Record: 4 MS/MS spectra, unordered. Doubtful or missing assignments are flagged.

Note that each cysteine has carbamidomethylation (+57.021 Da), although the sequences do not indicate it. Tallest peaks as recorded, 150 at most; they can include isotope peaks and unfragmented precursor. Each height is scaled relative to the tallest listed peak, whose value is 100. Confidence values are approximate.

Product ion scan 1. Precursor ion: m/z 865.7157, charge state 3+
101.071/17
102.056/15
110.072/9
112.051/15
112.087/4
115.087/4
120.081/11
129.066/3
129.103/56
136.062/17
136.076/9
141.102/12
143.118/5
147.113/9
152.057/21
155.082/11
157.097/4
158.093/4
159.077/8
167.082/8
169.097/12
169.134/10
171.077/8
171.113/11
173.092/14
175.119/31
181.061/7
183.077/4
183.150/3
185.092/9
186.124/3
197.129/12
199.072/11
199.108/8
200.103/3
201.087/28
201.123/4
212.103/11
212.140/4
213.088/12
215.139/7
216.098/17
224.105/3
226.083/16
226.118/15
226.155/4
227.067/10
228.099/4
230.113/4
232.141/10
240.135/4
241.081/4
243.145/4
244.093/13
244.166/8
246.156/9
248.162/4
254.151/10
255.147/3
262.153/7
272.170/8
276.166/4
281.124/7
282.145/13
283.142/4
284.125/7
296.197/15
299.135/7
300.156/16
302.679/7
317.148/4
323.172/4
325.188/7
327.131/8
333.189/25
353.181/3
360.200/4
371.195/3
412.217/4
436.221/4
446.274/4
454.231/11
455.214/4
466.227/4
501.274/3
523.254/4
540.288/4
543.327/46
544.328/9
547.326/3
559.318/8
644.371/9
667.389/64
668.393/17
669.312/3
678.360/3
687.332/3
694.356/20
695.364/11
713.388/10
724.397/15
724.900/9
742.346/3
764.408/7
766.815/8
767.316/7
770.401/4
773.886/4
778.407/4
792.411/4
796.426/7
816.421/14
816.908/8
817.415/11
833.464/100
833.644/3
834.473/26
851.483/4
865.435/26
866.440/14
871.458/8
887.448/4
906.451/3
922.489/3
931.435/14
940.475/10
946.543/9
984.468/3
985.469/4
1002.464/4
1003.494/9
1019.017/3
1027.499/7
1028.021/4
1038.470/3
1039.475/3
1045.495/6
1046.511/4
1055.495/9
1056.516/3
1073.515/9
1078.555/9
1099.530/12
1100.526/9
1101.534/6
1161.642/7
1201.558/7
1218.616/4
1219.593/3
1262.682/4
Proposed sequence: ENTSGPRPYAQTGVS[Phospho]GTS[Phospho]TPIGTR isolated at M+1 (60%) / ENTSGPRPYAQTGVS[Phospho]GT[Phospho]STPIGTR isolated at M+1 (15%) / ENTSGPRPYAQTGVS[Phospho]GTST[Phospho]PIGTR isolated at M+1 (5%)
Same sequence; the site is what is uncertain.
Peak labels (top candidate):
543.327	y5
175.119	y1
333.189	y3
101.071	imm Q
216.098	a2
226.083	b2-18
102.056	a1
244.093	b2
713.388	y7-98
227.067	b2-17
544.328	y5 iso1
1055.495	b10-18
136.076	imm Y
1073.515	b10
644.371	y6
871.458	y9-98
327.131	b3-18
272.170	y5^2
1201.558	b11
317.148	a3
985.469	b9-18 iso1
158.093	y1-17
276.166	y2
446.274	y4
1002.464	b9
112.087	imm R-17
984.468	b9-18
742.346	b7
1039.475	y10-98 iso1
1038.470	y10-98

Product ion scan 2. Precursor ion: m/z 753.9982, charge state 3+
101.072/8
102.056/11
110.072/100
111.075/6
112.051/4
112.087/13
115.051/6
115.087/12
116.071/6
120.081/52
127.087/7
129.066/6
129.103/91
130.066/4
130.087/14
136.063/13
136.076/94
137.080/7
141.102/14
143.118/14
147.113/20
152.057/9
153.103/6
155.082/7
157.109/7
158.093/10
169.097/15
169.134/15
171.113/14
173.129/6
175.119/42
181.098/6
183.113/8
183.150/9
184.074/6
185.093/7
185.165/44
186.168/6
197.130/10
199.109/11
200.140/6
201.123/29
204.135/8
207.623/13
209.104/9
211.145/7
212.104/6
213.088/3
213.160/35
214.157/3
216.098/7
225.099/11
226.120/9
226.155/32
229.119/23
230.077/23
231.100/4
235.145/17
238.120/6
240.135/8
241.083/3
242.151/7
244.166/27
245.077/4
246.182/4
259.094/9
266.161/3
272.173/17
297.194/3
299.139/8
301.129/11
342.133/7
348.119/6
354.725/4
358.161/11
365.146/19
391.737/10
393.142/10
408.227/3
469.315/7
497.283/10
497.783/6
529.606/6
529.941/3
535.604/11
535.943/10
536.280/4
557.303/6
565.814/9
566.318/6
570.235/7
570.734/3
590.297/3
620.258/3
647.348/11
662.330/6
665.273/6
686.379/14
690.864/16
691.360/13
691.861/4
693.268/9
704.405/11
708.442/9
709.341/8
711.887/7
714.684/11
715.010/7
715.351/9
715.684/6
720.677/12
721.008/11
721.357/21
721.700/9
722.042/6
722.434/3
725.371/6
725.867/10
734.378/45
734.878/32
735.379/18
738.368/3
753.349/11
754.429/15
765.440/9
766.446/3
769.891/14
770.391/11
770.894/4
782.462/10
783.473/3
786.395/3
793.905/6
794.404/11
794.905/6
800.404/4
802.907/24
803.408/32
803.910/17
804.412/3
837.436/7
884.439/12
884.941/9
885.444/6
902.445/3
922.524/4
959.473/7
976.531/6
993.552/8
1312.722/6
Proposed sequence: GGDYYHSSYHAS[Phospho]APSLGRPR isolated at M+2 (95%)
Modifications: phosphorylation on S12
Formula: C95H137N30O33P
Protein match: Annexin ANXC4 (NCU02139, Q7SE37)
Order not fixed by the main ion series: Y5-H6, S7-A13, P14-R18
Peak labels:
110.072	imm H
136.076	imm Y
734.378	y14-98^2
175.119	y1
803.408	y15-98^2 iso1
734.878	y14-98^2 iso1
802.907	y15-98^2
230.077	b3
365.146	a4
735.379	y14-98^2 iso2
272.173	y2
803.910	y15-98^2 iso2
690.864	y13-98^2
112.087	imm R-17
691.360	y13-98^2 iso1
884.439	y16-98^2
720.677	precursor-98^3
721.008	precursor-98^3 iso1
647.348	y12-98^2
497.283	y10-98^2
393.142	b4
391.737	y7^2
782.462	y7
158.093	y1-17
884.941	y16-98^2 iso1
765.440	y7-17
565.814	y11-98^2
693.268	b6
993.552	y10-98
137.080	imm Y iso1
157.109	y1-18
497.783	y10-98^2 iso1
566.318	y11-98^2 iso1
665.273	a6
111.075	imm H iso1
885.444	y16-98^2 iso2
115.051	b2
922.524	y9-98
691.861	y13-98^2 iso2
804.412	y15-98^2 iso3
766.446	y7-17 iso1

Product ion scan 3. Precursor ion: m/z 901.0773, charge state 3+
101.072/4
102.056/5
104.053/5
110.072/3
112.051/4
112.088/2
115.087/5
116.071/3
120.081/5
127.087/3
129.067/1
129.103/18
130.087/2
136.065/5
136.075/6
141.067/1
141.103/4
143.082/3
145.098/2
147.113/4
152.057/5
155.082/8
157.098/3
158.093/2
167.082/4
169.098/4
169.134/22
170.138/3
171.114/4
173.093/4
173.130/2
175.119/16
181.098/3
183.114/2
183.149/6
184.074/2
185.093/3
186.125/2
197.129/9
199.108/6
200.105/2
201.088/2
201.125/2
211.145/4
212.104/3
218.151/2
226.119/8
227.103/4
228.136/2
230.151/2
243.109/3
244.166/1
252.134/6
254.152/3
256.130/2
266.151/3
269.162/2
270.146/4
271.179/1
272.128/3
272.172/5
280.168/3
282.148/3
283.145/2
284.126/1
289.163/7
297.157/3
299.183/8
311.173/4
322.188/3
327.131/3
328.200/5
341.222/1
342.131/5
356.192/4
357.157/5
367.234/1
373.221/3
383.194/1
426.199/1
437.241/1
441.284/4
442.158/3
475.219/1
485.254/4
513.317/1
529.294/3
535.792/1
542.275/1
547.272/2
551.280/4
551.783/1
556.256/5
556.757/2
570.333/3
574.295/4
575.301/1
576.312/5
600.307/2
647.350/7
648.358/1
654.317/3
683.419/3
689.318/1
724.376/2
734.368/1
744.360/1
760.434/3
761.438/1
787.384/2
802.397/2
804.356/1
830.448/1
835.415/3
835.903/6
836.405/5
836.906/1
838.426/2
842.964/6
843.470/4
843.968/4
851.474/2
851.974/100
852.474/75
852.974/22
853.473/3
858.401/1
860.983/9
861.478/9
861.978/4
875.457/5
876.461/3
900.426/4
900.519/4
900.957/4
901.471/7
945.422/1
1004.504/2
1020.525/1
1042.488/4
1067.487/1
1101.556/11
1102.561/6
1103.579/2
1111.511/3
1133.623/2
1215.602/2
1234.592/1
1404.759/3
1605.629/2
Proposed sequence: LSKSVEGGAGVDSS[Phospho]MNPEDLASQSVR isolated at M+1 (40%) / LSKSVEGGAGVDS[Phospho]SMNPEDLASQSVR isolated at M+1 (35%) / LSKS[Phospho]VEGGAGVDSSMNPEDLASQSVR isolated at M+1 (10%)
Same sequence; the site is what is uncertain.
Protein match: Neuronal-specific septin-3 (NCU02464, Q7RW14)
Peak labels (top candidate):
175.119	y1
1101.556	y10
647.350	y6
1102.561	y10 iso1
875.457	y8
576.312	y5
104.053	imm M
102.056	imm E
101.072	imm Q
551.280	y10^2
760.434	y7
876.461	y8 iso1
1004.504	y9
201.125	b2
112.088	imm R-17
158.093	y1-17
183.114	b2-18
1215.602	y11
173.130	a2
648.358	y6 iso1
761.438	y7 iso1
551.783	y10^2 iso1
542.275	b12-17^2

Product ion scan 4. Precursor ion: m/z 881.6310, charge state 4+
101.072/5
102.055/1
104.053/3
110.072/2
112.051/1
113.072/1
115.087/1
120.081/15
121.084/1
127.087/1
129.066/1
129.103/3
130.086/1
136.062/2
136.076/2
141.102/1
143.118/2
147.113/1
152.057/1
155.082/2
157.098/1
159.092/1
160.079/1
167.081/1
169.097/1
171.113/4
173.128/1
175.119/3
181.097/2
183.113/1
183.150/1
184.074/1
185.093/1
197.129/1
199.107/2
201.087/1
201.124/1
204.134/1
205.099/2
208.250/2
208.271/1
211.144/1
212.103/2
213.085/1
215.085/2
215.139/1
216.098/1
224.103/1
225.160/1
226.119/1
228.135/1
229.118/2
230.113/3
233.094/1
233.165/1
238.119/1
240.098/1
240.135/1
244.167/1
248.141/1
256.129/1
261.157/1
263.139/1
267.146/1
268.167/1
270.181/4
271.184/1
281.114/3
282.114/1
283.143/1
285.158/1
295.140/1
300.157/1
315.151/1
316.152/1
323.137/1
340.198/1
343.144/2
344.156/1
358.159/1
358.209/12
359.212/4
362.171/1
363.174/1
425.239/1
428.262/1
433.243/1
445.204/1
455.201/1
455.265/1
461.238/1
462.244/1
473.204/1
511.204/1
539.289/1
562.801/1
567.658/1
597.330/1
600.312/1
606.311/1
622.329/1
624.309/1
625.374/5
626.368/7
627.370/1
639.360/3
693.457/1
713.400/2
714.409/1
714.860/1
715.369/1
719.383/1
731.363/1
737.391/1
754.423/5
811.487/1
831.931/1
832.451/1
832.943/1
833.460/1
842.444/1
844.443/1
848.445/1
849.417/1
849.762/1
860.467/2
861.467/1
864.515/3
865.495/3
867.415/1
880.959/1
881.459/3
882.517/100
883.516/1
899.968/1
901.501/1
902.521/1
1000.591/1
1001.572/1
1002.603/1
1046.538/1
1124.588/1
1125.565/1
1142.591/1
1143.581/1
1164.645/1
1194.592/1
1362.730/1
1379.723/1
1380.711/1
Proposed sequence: MTQPGGMGMEFNSHTSHNTPAS[Phospho]PGQFSPTGPVR isolated at M+1 (60%) / MTQPGGMGMEFNSHTSHNT[Phospho]PASPGQFSPTGPVR isolated at M+1 (20%)
Same sequence; the site is what is uncertain.
Peak labels (top candidate):
120.081	imm F
626.368	y6
101.072	imm Q
175.119	y1
104.053	imm M
212.103	int. PGG
215.085	b2-18
110.072	imm H
343.144	b3-18
205.099	a2
713.400	y7
860.467	y8
627.370	y6 iso1
121.084	imm F iso1
1379.723	y14-98
1142.591	y11
1124.588	y11-18
283.143	int. QPG
428.262	y4
714.409	y7 iso1
233.094	b2
256.129	int. PTG
238.119	int. PTG-18
842.444	y8-18
102.055	imm E
1125.565	y11-17
606.311	y12-98^2
562.801	y11-18^2
861.467	y8 iso1

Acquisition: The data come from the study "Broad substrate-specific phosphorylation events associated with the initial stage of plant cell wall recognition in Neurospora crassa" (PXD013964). The biological material was derived from Neurospora crassa. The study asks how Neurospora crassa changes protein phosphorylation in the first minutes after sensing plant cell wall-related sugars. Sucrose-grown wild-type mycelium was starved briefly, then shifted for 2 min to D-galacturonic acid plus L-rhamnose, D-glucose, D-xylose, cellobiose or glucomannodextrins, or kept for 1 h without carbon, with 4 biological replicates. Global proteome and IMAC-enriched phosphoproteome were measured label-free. The proteins underwent trypsin digestion. Which instrument? Q Exactive.